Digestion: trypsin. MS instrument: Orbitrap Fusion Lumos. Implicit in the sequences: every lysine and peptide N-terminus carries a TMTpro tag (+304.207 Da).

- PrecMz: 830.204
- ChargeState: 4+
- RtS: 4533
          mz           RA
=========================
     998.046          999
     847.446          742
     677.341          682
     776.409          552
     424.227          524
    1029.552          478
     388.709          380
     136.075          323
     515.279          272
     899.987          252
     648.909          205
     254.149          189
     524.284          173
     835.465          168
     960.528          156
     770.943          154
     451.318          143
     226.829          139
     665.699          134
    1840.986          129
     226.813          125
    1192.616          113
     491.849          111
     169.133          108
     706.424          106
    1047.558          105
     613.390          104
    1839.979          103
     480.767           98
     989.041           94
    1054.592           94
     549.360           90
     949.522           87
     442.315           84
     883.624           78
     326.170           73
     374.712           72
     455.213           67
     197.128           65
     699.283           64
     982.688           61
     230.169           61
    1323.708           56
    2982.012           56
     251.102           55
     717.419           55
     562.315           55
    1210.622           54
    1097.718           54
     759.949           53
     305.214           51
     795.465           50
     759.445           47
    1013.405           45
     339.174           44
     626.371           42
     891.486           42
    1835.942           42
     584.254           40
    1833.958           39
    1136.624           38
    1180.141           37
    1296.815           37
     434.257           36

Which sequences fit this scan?
EGADVAISYLPVEEEDAQDVKK [99%]

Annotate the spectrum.
y12++ = 998.046, b6 = 847.446, b4 = 677.341, b5 = 776.409, b8-H2O = 1029.552, imm. Y = 136.075, y10++ = 899.987, y6++ = 648.909, y9++ = 835.465, b7 = 960.528, y8++ = 770.943, y1 = 451.318, y12+++ = 665.699, b9-H2O = 1192.616, y3++ = 491.849, internal PV-CO = 169.133, y7++ = 706.424, b8 = 1047.558, y5++ = 613.390, y12-H2O++ = 989.041, y13++ = 1054.592, y4++ = 549.360, y11++ = 949.522, y2++ = 442.315, y2 = 883.624, internal PVE = 326.170, internal PVEE = 455.213, internal PV = 197.128, internal PVEEED = 699.283, y3 = 982.688, b10 = 1323.708, internal SY = 251.102, b3 = 562.315, b9 = 1210.622, y4 = 1097.718, tag ion = 305.214, internal PVEEE = 584.254, y6 = 1296.815, b1 = 434.257

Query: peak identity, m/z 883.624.
The identity of the m/z 883.624 peak is y2: the last 2 residues (KK), charge 1+.